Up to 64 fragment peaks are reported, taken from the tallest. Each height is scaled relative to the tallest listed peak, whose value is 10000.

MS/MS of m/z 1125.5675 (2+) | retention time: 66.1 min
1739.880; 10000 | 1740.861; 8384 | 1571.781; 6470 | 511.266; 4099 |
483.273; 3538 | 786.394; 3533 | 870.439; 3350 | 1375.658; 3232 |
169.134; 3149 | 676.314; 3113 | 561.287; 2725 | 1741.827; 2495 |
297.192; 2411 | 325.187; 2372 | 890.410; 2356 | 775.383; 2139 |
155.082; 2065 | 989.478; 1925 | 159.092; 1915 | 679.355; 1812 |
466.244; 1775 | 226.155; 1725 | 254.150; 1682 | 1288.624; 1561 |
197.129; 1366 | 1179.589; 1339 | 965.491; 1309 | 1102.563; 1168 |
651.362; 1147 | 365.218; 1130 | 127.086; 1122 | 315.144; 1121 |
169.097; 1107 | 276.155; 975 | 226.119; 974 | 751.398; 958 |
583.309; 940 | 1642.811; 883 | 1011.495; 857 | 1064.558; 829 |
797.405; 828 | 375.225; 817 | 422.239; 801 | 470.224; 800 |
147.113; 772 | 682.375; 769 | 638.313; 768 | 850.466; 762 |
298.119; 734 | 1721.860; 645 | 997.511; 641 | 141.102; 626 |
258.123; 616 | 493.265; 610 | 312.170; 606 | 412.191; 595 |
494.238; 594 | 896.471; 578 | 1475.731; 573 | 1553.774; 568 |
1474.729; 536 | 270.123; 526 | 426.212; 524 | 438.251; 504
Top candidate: WAGPVPAPVSGEIVDVN(+0.98)GEVEK (99%)
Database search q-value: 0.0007; Observed mass: 2249.120 Da
What each peak is: y1 at 147.113 | y2 at 276.155 | y3 at 375.225 | y5 at 561.287 | y6 at 676.314 | y7 at 775.383 | y8 at 890.410 | y9 at 989.478 | y10 at 1102.563 | y12 at 1288.624 | y13 at 1375.658 | y14 at 1474.729 | y15 at 1571.781 | y15^2 at 786.394 | y16 at 1642.811 | y17 at 1739.880 | y17^2 at 870.439 | b2 at 258.123 | b3 at 315.144 | b5 at 511.266 | b7 at 679.355 | y15-H2O at 1553.774 | y17-H2O at 1721.860 | a5 at 483.273 | a7 at 651.362 | internal GP-CO at 127.086 | internal PA-CO at 141.102 | internal GP at 155.082 | internal PA at 169.097 | internal PV-CO at 169.134 | internal PV at 197.129 | internal AGP at 226.119 | internal GPV at 254.150 | internal AGPV at 325.187 | internal PVPA at 365.218 | internal PVSGE at 470.224 | internal PVSGEI at 583.309 | imm W at 159.092 | y14 M+1 at 1475.731

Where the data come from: Cleavage enzyme: trypsin. Peptides were fragmented with HCD and the spectra were recorded on Orbitrap Exploris 480.